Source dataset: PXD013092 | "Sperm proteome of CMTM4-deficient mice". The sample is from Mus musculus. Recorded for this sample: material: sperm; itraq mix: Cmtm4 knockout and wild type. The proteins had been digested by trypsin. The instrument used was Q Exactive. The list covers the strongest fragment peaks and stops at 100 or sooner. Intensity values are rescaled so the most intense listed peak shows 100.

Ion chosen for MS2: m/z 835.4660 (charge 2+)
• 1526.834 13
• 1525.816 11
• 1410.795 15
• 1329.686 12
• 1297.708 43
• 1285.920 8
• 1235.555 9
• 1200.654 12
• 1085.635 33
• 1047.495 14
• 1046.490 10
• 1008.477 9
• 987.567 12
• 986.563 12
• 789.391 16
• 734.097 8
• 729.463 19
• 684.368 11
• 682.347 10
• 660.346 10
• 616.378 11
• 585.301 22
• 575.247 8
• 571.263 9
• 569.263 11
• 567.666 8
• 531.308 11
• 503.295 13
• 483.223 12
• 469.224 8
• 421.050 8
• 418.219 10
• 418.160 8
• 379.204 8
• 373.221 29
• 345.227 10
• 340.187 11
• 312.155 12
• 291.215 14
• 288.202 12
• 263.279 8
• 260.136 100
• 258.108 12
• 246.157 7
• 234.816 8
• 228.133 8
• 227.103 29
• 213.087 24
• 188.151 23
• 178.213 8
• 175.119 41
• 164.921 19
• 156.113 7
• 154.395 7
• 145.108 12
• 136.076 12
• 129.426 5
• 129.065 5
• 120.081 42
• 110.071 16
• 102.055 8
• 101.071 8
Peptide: [iTRAQ4plex]-DLPDVQELITQVR
How sure: very high, 99%
Competing matches: none
Elemental formula: C70[13C]3H124N19[15N]O24 | Monoisotopic mass: 1668.9168 Da | Mass error: +0.4 ppm | Bond coverage: 9 of 12 | Taxon: Mus musculus
Identified fragments: 101.071 (imm. Q) | 102.055 (imm. E) | 145.108 (whole tag) | 175.119 (y1) | 260.136 (b1) | 312.155 (internal PDV) | 345.227 (a2) | 373.221 (b2) | 503.295 (y4) | 585.301 (b4) | 616.378 (y5) | 684.368 (b5) | 729.463 (y6) | 986.563 (y8) | 987.567 (y8 M+1) | 1085.635 (y9) | 1200.654 (y10) | 1297.708 (y11) | 1410.795 (y12)